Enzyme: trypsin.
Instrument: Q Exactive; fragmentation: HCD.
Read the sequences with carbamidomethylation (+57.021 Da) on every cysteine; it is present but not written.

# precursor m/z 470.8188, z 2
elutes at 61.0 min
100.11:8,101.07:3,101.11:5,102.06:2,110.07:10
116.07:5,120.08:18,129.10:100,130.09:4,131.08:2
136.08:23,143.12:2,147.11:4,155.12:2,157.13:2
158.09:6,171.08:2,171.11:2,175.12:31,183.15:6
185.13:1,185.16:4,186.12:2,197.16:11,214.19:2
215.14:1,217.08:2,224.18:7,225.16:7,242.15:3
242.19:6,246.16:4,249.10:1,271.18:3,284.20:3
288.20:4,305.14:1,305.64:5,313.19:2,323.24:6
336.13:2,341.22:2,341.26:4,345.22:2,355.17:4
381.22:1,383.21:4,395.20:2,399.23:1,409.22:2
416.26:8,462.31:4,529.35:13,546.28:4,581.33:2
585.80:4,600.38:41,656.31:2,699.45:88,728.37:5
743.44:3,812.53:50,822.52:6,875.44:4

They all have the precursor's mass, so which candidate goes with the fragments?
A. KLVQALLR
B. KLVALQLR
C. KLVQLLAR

Select B (KLVALQLR). Matched ions (b and y): 7 for A, 9 for B and 7 for C.

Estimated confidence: 0.99
Fragment ions: y(1) at 175.12; y(2) at 288.20; y(3) at 416.26; y(4) at 529.35; y(5) at 600.38; y(6) at 699.45; y(7) at 812.53; b(2) at 242.19; b(3) at 341.26; y(1)-NH3 at 158.09; y(2)-NH3 at 271.18; y(3)-NH3 at 399.23; b(2)-H2O at 224.18; b(2)-NH3 at 225.16; b(3)-H2O at 323.24; a(1) at 101.11; a(2) at 214.19; p-NH3++ at 462.31; int. VA-CO at 143.12; int. AL-CO at 157.13; int. VA at 171.11; int. AL at 185.13; int. LQ at 242.15; int. LVA at 284.20; int. ALQ at 313.19; immonium Q at 101.07